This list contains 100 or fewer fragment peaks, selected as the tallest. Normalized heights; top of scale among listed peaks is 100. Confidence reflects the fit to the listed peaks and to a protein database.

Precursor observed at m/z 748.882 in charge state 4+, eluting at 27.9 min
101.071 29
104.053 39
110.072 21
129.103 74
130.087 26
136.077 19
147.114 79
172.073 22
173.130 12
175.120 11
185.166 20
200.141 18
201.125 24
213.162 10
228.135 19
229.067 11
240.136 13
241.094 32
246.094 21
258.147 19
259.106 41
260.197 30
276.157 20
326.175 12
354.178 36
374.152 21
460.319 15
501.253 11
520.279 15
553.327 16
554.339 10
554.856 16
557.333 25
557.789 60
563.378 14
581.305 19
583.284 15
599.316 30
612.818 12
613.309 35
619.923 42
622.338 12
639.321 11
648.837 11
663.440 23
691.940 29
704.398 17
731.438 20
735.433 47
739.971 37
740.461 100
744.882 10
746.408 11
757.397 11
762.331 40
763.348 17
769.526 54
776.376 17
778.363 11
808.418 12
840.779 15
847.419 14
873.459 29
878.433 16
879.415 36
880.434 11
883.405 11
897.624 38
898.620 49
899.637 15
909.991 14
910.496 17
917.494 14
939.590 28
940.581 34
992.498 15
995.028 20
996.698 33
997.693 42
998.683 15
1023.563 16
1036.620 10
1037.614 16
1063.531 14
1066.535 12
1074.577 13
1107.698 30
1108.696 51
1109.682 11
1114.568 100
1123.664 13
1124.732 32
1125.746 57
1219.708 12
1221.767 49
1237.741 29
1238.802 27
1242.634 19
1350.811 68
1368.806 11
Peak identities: 101.071 is imm(Q) | 104.053 is imm(M) | 110.072 is imm(H) | 175.120 is y1+ | 229.067 is b2-NH3+ | 246.094 is b2+ | 374.152 is b3+ | 557.789 is y10++ | 612.818 is y11-H2O++ | 613.309 is y11-NH3++ | 639.321 is y5+ | 757.397 is y14++ | 776.376 is y6+ | 840.779 is y23+++ | 847.419 is y7+ | 1114.568 is y10+ | 1242.634 is y11+
Likeliest peptide: MNQVLEIDHANLTATVQPGLAHTEFSR
Probability correct: 0.90
Other possibilities: none
Mods: none
Monoisotopic mass: 2991.4873 Da
Cleavages seen: 10 of 26
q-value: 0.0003
Taxon: Acididesulfobacillus acetoxydans
Measured neutral mass: 2991.499 Da
Residues the ladder does not order: M1-N2, L5-T13, A14-V16, P18-L20, T23-S26
Looks chimeric with: NGSIQVKPLVSLLK [z=2] - 147.114 is y1+ | 172.073 is b2+ | 259.106 is b3+ | 260.197 is y2+ | 460.319 is y4+ | 599.316 is b6+ | 769.526 is y7+ | 897.624 is y8+ | 1036.620 is b10+ | 1123.664 is b11+

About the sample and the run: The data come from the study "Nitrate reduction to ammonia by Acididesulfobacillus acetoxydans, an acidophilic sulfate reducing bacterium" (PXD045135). Taxonomy: Acididesulfobacillus acetoxydans. Recorded for this sample: strain: DSM 29876; material: cells; medium: anoxic basal medium with glycerol and yeast extract; time: mid-exponential phase; treatment: nitrate as electron acceptor (20 mM nitrate). For digestion, trypsin was used. Acquisition details: instrument Orbitrap Exploris 480, fragmentation HCD.